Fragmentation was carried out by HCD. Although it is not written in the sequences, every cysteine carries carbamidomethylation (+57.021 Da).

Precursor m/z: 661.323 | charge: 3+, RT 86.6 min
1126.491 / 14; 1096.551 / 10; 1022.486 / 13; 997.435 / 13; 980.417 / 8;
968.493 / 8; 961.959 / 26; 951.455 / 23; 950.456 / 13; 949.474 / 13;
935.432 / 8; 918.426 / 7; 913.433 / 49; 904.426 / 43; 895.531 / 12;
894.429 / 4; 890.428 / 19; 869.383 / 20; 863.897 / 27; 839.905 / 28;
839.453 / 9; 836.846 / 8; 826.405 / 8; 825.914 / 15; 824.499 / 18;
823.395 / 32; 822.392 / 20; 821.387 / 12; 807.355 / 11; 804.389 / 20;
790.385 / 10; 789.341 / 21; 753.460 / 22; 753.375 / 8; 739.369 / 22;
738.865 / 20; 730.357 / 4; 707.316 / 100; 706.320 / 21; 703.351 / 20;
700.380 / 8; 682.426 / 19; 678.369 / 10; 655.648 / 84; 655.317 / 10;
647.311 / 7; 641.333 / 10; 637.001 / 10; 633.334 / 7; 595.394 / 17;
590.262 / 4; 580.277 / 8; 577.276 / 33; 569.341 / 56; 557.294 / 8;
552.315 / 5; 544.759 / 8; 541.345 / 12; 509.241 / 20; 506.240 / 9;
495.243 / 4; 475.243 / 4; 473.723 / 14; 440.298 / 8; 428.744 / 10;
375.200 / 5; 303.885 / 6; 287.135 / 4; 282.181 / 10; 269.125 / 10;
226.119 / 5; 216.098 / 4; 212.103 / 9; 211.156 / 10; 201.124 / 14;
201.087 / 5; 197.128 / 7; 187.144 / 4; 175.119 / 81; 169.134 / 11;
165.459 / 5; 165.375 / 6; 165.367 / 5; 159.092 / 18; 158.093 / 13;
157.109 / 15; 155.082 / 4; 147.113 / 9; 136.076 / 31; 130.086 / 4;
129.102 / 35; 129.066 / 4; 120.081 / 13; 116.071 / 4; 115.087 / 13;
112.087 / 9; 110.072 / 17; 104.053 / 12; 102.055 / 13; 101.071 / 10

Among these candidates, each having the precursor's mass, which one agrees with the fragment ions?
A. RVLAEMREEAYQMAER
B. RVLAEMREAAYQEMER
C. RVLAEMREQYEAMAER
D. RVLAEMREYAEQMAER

Best fit: C
b and y ions matched: 17 for A, 13 for B, 22 for C and 17 for D.

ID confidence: 99%
Interpreted peaks:
Q immonium	101.07
E immonium	102.06
M immonium	104.05
R-NH3 immonium	112.09
b(2)-NH3++	120.08
Y immonium	136.08
y(1)-H2O+	157.11
y(1)-NH3+	158.09
y(1)+	175.12
internal AE	201.09
y(2)-NH3+	287.14
y(3)+	375.20
b(7)++	428.74
b(4)+	440.30
y(4)+	506.24
a(5)+	541.35
b(5)-NH3+	552.32
b(9)++	557.29
b(5)+	569.34
y(5)+	577.28
precursor-H2O+++	655.32
precursor-NH3+++	655.65
b(6)+	700.38
b(11)++	703.35
y(6)+	706.32
y(11)++	707.32
b(12)-NH3++	730.36
b(12)++	738.87
b(12)++ M+1	739.37
b(13)++	804.39
y(13)++	807.36
b(7)-NH3+	839.45
b(14)++	839.91
y(14)++	863.90
y(7)+	869.38
b(15)++	904.43
y(15)++	913.43
b(8)-NH3+	968.49
y(8)-NH3+	980.42
y(8)+	997.44
b(9)-NH3+	1096.55
y(9)+	1126.49